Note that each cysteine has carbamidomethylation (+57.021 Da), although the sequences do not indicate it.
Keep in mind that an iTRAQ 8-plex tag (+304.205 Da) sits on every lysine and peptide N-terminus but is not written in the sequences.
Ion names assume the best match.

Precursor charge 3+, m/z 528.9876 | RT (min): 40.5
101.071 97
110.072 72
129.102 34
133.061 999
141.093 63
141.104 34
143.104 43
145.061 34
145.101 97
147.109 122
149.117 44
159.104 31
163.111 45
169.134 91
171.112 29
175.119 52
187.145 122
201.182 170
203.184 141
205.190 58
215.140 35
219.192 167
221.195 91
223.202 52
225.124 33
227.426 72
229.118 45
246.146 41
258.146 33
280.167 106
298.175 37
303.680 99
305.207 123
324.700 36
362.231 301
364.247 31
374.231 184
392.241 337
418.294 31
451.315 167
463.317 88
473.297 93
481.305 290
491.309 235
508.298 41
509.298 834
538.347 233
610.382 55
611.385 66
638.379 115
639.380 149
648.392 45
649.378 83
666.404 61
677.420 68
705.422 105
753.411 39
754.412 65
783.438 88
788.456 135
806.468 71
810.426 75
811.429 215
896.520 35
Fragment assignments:
509.298 → b2
362.231 → b1
481.305 → a2
538.347 → y2
451.315 → y1
788.456 → b5-H2O
705.422 → b4
101.071 → Q immonium
649.378 → y3-NH3
806.468 → b5
677.420 → a4
666.404 → y3
648.392 → y3-H2O
298.175 → internal PVT
324.700 → y3-H2O²⁺
Assignment: GFPVTLQSK [very strong]
Mods: only the fixed ones
Monoisotopic mass: 1583.9497 Da
Precursor neutral mass: 1583.941 Da
Order taken from the database: P3-V4

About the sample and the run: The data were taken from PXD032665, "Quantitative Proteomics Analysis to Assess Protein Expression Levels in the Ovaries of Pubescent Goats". In terms of species, the sample is from Capra hircus. Digestion was done with trypsin. Analysis was carried out on Q Exactive HF.